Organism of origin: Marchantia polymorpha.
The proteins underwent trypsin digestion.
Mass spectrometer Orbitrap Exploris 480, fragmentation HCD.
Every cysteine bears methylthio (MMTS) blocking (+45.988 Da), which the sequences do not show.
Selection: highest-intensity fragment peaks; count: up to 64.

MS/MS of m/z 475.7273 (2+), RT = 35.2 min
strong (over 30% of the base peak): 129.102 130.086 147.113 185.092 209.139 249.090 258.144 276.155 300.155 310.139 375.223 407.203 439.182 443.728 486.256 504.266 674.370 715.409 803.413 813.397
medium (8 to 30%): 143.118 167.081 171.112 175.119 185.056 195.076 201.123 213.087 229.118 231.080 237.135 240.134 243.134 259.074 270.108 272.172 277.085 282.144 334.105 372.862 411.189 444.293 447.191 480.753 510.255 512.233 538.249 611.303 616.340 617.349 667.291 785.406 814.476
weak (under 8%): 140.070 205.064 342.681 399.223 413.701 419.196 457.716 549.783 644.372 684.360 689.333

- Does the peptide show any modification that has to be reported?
  Yes, the peptide carries oxidation on M1.

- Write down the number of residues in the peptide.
  Number of residues: 8.

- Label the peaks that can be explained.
  147.113,y1 +K
276.155,y2 +E
375.223,y3 +V
504.266,y4 +E
617.349,y5 +L
674.370,y6 +G
803.413,y7 +E
277.085,b2 +M[Oxidation]E
334.105,b3 +G
447.191,b4 +L
129.102,y1-H2O
130.086,y1-NH3
258.144,y2-H2O
486.256,y4-H2O
785.406,y7-H2O
213.087,b2-CH4SO
259.074,b2-H2O
270.108,b3-CH4SO
512.233,b5-CH4SO
611.303,b6-CH4SO
249.090,a2
419.196,a4
443.728,precursor-CH4SO++
143.118,internal GL-CO
171.112,internal GL
201.123,internal EV-CO
229.118,internal EV
243.134,internal LE
282.144,internal EGL-H2O
300.155,internal EGL
399.223,internal GLEV

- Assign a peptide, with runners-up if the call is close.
  M[Oxidation]EGLEVEK
Estimated probability: 0.99
Alternative assignments: none

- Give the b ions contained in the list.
  b2, b3 and b4.

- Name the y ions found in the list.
  y1, y2, y3, y4, y5, y6 and y7.